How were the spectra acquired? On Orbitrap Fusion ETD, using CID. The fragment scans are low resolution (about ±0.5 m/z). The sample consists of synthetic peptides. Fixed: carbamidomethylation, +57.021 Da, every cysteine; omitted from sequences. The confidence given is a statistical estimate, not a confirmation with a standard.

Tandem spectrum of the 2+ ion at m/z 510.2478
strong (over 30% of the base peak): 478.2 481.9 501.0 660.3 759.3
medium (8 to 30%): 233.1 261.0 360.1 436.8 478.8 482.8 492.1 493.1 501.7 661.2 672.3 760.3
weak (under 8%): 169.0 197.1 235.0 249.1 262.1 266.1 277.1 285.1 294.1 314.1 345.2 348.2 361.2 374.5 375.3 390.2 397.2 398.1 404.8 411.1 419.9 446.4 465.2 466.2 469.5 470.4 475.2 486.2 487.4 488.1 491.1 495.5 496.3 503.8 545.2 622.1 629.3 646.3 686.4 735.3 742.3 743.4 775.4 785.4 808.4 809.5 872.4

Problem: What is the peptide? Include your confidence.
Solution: M[Oxidation]LVDFLHE
Posterior probability: 99%
Other candidates: none close

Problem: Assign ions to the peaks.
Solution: 233.1 is a2; 261.0 is b2; 285.1 is y2; 360.1 is b3; 361.2 is b3+i; 398.1 is y3; 436.8 is y7^2 or b7^2; 475.2 is b4; 501.0 is precursor-H2O^2; 545.2 is y4; 660.3 is y5; 661.2 is y5+i; 735.3 is b6; 759.3 is y6; 760.3 is y6+i